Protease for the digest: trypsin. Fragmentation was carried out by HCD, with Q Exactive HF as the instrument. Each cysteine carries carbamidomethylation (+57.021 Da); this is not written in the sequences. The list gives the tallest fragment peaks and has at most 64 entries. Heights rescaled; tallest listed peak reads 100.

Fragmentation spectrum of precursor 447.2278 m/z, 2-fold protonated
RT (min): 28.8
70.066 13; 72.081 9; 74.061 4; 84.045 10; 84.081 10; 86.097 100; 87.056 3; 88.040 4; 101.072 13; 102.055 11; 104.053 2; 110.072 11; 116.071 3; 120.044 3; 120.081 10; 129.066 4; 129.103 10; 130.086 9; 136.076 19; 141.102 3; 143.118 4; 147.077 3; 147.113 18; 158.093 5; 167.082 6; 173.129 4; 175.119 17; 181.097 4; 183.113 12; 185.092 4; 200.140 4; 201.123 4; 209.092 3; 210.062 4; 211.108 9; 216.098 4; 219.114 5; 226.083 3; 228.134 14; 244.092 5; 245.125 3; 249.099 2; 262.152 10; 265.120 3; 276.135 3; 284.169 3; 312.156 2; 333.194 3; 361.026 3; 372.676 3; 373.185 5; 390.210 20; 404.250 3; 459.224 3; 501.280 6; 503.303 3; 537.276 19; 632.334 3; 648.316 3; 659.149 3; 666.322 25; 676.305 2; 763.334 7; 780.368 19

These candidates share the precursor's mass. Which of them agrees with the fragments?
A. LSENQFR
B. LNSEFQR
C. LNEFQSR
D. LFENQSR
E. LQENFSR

C (LNEFQSR).

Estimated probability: 99%
Fragment annotation: immonium L/I at 86.097 | y5 at 666.322 | y3 at 390.210 | y6 at 780.368 | y4 at 537.276 | y1 at 175.119 | b2 at 228.134 | immonium Q at 101.072 | immonium E at 102.055 | y2 at 262.152 | immonium E-H2O at 84.045 | immonium F at 120.081 | b2-NH3 at 211.108 | y6-NH3 at 763.334 | y3-NH3 at 373.185 | y1-NH3 at 158.093 | internal-NE at 244.092 | a2 at 200.140 | internal-QS at 216.098 | immonium N at 87.056 | y5-H2O at 648.316 | y2-NH3 at 245.125 | internal-FQ at 276.135 | internal-NE-H2O at 226.083